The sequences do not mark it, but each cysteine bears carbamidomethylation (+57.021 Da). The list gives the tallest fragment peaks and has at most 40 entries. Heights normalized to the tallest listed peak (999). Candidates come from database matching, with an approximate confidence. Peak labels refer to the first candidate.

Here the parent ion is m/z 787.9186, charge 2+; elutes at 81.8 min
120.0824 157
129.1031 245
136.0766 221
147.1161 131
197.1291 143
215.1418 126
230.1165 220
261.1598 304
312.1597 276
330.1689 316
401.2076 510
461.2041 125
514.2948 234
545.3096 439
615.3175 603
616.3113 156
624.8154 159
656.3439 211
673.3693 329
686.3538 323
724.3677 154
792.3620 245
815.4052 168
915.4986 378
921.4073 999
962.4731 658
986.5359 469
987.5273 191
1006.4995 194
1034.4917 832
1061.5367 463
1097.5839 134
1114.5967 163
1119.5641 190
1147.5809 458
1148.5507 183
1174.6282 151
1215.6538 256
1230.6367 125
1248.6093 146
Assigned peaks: 120.0824 [imm F], 129.1031 [y1-H2O], 147.1161 [y1], 312.1597 [b3-H2O], 330.1689 [b3], 401.2076 [b4], 514.2948 [b5], 615.3175 [y5], 686.3538 [y6], 815.4052 [y7], 962.4731 [y8], 1061.5367 [y9], 1174.6282 [y10]
Peptide call: DTLALVFEAPNQEK
Certainty: near certain
Other contenders: none close
Modifications: none | Precursor mass error: +15.1 ppm | Explained intensity: 36% | Backbone bonds with an ion: 8 of 13 | Precursor neutral mass: 1573.823 Da | Peptide ends: one end was not made by the enzyme | Residues whose order the peaks leave open: D1-L3, P10-E13

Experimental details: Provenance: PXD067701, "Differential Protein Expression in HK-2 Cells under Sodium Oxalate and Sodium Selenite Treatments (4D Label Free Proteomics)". Organism(s): Homo sapiens. Conditions of this sample: strain: HK-2; material: cells. The enzyme used for digestion was trypsin. Fragment spectra were generated by HCD and measured on Q Exactive.